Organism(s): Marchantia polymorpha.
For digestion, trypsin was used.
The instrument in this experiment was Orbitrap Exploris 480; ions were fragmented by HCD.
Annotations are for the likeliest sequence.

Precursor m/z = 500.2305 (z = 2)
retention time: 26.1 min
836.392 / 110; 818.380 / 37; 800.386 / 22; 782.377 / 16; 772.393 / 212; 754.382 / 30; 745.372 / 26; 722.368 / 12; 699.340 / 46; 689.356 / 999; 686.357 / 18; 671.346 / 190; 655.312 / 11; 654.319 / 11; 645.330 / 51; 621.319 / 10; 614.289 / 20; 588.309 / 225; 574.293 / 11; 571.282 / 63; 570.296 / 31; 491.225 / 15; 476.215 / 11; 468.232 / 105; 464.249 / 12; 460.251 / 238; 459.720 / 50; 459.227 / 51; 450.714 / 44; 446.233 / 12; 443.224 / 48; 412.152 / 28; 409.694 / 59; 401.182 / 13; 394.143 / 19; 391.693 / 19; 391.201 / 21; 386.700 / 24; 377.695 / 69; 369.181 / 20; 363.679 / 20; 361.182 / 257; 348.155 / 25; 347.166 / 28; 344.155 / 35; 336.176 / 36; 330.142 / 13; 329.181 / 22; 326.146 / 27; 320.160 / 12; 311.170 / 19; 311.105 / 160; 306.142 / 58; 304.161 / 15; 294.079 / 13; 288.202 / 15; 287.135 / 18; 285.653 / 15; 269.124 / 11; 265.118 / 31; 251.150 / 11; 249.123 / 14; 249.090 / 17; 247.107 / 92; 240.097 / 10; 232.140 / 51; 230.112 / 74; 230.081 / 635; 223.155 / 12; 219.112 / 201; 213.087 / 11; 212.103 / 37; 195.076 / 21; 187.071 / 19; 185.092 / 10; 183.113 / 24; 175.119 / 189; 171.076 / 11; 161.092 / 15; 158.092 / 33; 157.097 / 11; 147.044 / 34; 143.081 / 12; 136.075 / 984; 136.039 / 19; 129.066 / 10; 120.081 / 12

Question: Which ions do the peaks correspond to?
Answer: y1 at 175.119, y2 at 304.161, y3 at 361.182, y4 at 460.251, y5 at 588.309, y6 at 689.356, y7 at 836.392, b2 at 311.105, b3 at 412.152, y1-NH3 at 158.092, y2-NH3 at 287.135, y3-NH3 at 344.155, y4-NH3 at 443.224, y5-H2O at 570.296, y5-NH3 at 571.282, y5-H2O^2 at 285.653, y6-H2O at 671.346, y6-H2O^2 at 336.176, y7-CH4SO at 772.393, y7-H2O at 818.380, y7-H2O^2 at 409.694, b2-CH4SO at 247.107, b3-CH4SO at 348.155, b3-H2O at 394.143, b4-CH4SO at 476.215, precursor-CH4SO^2 at 468.232, precursor-H2O^2 at 491.225, VG internal at 157.097, GE internal at 187.071, TQ-H2O internal at 212.103, TQ internal at 230.112, M[Oxidation]T internal at 249.090, TQV-H2O internal at 311.170, TQV internal at 329.181, imm. Y at 136.075

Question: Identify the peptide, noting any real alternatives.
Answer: YM[Oxidation]TQVGER
How sure: very strong, 99%

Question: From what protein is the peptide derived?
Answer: Uncharacterized protein (Mp_3g11830, A0AAF6AZU5), residues 538 to 545; it is shared, with other genes numbering 1.

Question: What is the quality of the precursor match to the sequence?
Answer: Compared with the calculated m/z (500.2318), the error amounts to -2.7 ppm.